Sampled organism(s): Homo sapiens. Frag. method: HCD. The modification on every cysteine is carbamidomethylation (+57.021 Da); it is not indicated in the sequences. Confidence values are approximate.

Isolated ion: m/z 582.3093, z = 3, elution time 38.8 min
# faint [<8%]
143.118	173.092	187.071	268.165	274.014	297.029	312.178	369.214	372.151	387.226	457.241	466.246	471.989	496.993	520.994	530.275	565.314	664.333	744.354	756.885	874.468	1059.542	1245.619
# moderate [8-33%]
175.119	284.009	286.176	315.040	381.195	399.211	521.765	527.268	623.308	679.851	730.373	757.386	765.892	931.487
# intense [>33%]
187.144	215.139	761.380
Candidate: TLATLGEQGLPHQSHR - firm
Modifications: none | Precursor mass error: +2.5 ppm | Bond coverage: 13 of 15 | From protein: Epithelial sodium channel subunit delta (SCNN1D, P51172) | Residues: 642-657
Fragment assignments:
175.119  y1
312.178  y2
399.211  y3
527.268  y4
664.333  y5
761.380  y6
381.195  y6++
874.468  y7
931.487  y8
466.246  y8++
1059.542  y9
530.275  y9++
1245.619  y11
623.308  y11++
679.851  y12++
730.373  y13++
765.892  y14++
215.139  b2
286.176  b3
387.226  b4
744.354  y6-NH3
457.241  y8-H2O++
521.765  y9-NH3++
756.885  y14-H2O++
757.386  y14-NH3++
268.165  b3-H2O
369.214  b4-H2O
187.144  a2
173.092  internal-AT
187.071  internal-GE
372.151  internal-GEQG